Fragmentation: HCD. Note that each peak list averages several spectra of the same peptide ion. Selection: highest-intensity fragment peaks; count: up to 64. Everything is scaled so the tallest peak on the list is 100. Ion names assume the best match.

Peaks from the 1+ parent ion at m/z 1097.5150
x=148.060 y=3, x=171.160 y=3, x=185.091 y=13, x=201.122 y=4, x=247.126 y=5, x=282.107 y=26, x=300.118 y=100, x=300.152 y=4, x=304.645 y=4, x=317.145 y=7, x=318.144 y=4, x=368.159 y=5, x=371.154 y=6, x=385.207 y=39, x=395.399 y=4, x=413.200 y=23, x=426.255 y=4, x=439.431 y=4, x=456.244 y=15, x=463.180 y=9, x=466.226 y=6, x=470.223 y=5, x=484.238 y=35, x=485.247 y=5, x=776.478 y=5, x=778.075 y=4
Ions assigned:
148.060	y1
247.126	y2
300.152	y3-H2O
368.159	b3
Proposed sequence: GFYPSDIAVE, 90%
PTMs: none; Monoisotopic mass: 1096.5077 Da; Explained intensity: 5%; Stretches of unproven order: G1-Y3, P4-A8